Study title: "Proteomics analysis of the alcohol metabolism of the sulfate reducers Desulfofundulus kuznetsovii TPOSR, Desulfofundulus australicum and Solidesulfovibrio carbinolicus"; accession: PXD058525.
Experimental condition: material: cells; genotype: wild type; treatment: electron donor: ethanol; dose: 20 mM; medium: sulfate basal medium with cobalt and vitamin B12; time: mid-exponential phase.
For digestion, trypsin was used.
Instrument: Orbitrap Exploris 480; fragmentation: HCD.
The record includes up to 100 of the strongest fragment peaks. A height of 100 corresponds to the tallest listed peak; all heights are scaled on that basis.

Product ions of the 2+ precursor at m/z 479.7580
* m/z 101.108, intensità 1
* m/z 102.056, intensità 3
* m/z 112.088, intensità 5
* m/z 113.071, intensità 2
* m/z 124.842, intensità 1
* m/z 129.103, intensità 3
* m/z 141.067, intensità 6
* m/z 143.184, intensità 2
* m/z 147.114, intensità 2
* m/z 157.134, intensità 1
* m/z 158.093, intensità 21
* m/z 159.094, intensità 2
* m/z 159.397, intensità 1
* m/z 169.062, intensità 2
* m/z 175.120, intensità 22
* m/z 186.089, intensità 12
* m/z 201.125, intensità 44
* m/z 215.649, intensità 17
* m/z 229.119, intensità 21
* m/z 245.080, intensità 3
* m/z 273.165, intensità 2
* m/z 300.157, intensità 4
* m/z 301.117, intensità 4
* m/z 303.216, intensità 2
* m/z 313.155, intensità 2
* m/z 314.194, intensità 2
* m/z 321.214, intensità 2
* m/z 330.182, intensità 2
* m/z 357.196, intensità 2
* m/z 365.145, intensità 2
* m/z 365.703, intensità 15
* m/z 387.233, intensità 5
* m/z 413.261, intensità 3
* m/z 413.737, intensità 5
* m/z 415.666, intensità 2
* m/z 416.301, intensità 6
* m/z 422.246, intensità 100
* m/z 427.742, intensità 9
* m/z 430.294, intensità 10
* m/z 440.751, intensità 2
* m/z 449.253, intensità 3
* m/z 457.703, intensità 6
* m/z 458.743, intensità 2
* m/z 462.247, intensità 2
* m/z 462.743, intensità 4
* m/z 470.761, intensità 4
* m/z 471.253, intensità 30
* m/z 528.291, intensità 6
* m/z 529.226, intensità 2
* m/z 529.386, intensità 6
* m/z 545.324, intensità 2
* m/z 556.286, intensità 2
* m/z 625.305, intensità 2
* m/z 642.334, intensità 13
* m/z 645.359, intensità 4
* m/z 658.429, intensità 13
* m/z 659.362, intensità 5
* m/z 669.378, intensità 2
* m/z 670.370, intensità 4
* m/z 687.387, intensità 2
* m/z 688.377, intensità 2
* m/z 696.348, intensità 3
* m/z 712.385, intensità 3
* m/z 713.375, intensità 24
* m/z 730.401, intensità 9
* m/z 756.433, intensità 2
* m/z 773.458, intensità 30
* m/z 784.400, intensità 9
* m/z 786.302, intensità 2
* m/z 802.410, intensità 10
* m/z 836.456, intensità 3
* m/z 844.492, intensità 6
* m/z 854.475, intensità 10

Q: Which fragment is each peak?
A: 175.120 y1 +R; 430.294 y3 +VR; 545.324 y4 +D; 273.165 y4²⁺; 659.362 y5 +N; 330.182 y5²⁺; 730.401 y6 +A; 365.703 y6²⁺; 422.246 y7²⁺ +L; 229.119 b2 +DL; 300.157 b3 +A; 529.226 b5 +ND; 784.400 b7 +VR; 158.093 y1-NH3; 314.194 y2-NH3; 413.261 y3-NH3; 528.291 y4-NH3; 642.334 y5-NH3; 712.385 y6-H2O; 713.375 y6-NH3; 201.125 a2; 186.089 internal-AN; 301.117 internal-AND; 112.088 imm R-NH3

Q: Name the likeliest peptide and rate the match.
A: DLANDVRR
Reliability: near certain

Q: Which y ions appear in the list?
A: y1, y3, y4, y5, y6 and y7.

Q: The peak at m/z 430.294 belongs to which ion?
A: The ion at m/z 430.294 is y3, corresponding to the last 3 residues (VRR), charge 1+.